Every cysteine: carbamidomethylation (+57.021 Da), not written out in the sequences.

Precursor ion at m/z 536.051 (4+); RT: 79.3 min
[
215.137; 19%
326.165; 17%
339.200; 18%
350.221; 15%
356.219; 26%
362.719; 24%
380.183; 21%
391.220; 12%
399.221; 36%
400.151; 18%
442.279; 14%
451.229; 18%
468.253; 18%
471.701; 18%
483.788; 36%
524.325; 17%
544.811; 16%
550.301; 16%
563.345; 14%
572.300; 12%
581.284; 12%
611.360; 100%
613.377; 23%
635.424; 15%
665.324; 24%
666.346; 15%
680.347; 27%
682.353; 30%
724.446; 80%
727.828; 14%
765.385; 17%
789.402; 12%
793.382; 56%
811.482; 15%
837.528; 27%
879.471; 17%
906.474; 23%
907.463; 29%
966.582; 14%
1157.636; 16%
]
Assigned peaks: 524.325 y4; 611.360 y5 +S; 724.446 y6 +L; 837.528 y7 +L; 966.582 y8 +E; 483.788 y8++; 350.221 b3 +VHI; 550.301 b5 +AE; 665.324 b6 +D; 793.382 b7 +Q; 906.474 b8 +L; 1157.636 b11-H2O; 765.385 a7; 356.219 int. ELL; 399.221 int. IGVE; 451.229 int. HIAE
Best match: VHIAEDQLIGVELLSVLHR - 0.99
Mods: none | Chemical formula: C96H161N27O28 | Theoretical neutral mass: 2140.2004 Da | Bond coverage: 10 of 18 | Order not fixed by the main ion series: V1-I3, A4-E5, I9-V11, V16-R19

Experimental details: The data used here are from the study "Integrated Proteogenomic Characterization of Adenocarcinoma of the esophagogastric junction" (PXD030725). The sample was prepared from Homo sapiens. Experimental condition: material: esophagogastric junction tissue. enzyme=trypsin. The instrument was autoflex.